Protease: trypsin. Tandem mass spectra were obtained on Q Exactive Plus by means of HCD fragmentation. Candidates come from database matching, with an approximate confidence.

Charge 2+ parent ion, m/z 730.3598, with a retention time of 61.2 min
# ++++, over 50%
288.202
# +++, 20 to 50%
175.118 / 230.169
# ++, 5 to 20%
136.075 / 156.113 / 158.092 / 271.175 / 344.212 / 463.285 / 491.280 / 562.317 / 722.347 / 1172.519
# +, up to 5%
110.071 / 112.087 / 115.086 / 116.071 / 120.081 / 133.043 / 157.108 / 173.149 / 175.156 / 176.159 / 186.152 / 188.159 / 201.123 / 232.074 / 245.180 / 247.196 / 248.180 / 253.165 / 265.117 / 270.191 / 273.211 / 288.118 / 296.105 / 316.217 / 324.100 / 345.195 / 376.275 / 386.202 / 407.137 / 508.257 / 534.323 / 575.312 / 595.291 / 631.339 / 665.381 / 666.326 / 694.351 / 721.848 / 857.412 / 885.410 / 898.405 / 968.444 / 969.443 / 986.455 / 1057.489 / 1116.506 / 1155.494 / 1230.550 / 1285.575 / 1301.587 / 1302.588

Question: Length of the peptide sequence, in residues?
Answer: A total of 10 residues.

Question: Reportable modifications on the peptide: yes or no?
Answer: Yep: a TMT 6/10/11-plex tag on the N-terminus and carbamidomethylation on C4.

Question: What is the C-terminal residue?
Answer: Arginine, i.e. R.

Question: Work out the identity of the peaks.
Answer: 175.12 [y1 +R] | 288.20 [y2 +I] | 575.31 [y5 +TAD] | 898.41 [y7 +C[Carbamidomethyl]Y] | 969.44 [y8 +A] | 1116.51 [y9 +F] | 344.21 [b1 +[TMT6plex]-N] | 491.28 [b2 +F] | 562.32 [b3 +A] | 722.35 [b4 +C[Carbamidomethyl]] | 885.41 [b5 +Y] | 986.46 [b6 +T] | 1057.49 [b7 +A] | 1172.52 [b8 +D] | 157.11 [y1-H2O] | 158.09 [y1-NH3] | 270.19 [y2-H2O] | 271.18 [y2-NH3] | 386.20 [y3-NH3] | 968.44 [b6-H2O] | 1155.49 [b8-NH3] | 316.22 [a1] | 463.29 [a2] | 534.32 [a3] | 694.35 [a4] | 857.41 [a5] | 721.85 [p-NH3^2] | 232.07 [internal AC[Carbamidomethyl]] | 265.12 [internal YT] | 288.12 [internal TAD] | 296.11 [internal C[Carbamidomethyl]Y-CO] | 324.10 [internal C[Carbamidomethyl]Y] | 112.09 [R-NH3 immonium] | 120.08 [F immonium] | 133.04 [C(cam) immonium] | 136.08 [Y immonium] | 230.17 [whole tag]

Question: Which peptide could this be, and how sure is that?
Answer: [TMT6plex]-NFAC[Carbamidomethyl]YTADIR (secure)

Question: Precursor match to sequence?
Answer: m/z calculated: 730.3637. Resulting error: -5.3 ppm.

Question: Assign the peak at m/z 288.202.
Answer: The ion at m/z 288.202 is y2, corresponding to the last 2 residues (IR), charge 1+.

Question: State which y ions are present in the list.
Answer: y1, y2, y5, y7, y8 and y9.